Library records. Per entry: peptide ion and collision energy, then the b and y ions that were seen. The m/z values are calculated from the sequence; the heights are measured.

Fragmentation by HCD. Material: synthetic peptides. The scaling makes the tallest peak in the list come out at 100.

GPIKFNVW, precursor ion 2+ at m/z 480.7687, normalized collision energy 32
155.081[29] (b(2)),
205.097[100] (y(1)),
268.166[12] (b(3)),
304.166[10] (y(2)),
396.261[11] (b(4)),
657.372[40] (b(6)),
693.372[14] (y(5)),
756.440[40] (b(7)),
806.456[9] (y(6))

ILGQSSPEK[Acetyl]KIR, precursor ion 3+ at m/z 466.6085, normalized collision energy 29
175.119[8] (y(1)),
227.175[17] (b(2)),
284.197[2] (b(3)),
288.203[4] (y(2)),
293.705[3] (y(4)²⁺),
406.753[30] (y(6)²⁺),
416.298[5] (y(3)),
450.269[15] (y(7)²⁺),
493.785[23] (y(8)²⁺),
557.814[7] (y(9)²⁺),
586.320[100] (b(6)),
642.867[41] (y(11)²⁺),
715.446[3] (y(5)),
812.499[48] (y(6)),
899.531[15] (y(7)),
986.563[29] (y(8))

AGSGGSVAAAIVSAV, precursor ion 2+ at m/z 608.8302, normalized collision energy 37
118.086[78] (y(1)),
129.066[6] (b(2)),
189.123[100] (y(2)),
216.098[6] (b(3)),
276.155[31] (y(3)),
330.141[9] (b(5)),
417.173[10] (b(6)),
516.241[19] (b(7)),
587.278[25] (b(8)),
658.315[62] (b(9)),
729.353[100] (b(10)),
800.488[7] (y(9)),
842.437[36] (b(11))

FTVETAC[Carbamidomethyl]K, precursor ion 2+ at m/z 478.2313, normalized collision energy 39
147.113[17] (y(1)),
249.123[18] (b(2)),
307.143[100] (y(2)),
378.181[37] (y(3)),
479.228[46] (y(4)),
608.271[35] (y(5)),
707.339[28] (y(6)),
808.387[12] (y(7))

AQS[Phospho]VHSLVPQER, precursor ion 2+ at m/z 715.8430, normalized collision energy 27
175.119[10] (y(1)),
200.103[7] (b(2)),
367.101[4] (b(3)),
483.262[25] (y(8)²⁺),
529.273[100] (y(4)),
532.796[15] (y(9)²⁺),
603.229[9] (b(5)),
616.295[14] (y(10)²⁺),
628.341[23] (y(5)),
690.261[4] (b(6)),
741.425[17] (y(6)),
803.345[5] (b(7)),
828.457[49] (y(7)),
902.413[26] (b(8)),
965.516[50] (y(8)),
1064.585[13] (y(9)),
1231.583[4] (y(10))

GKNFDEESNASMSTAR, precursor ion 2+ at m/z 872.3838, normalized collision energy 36
175.119[34] (y(1)),
186.124[72] (b(2)),
246.156[8] (y(2)),
300.167[38] (b(3)),
347.204[5] (y(3)),
434.236[20] (y(4)),
447.235[7] (b(4)),
562.262[5] (b(5)),
565.276[8] (y(5)),
652.308[41] (y(6)),
723.345[41] (y(7)),
820.347[6] (b(7)),
837.388[32] (y(8)),
924.420[100] (y(9)),
1053.463[71] (y(10)),
1182.505[66] (y(11)),
1297.532[76] (y(12)),
1444.601[38] (y(13)),
1558.644[15] (y(14))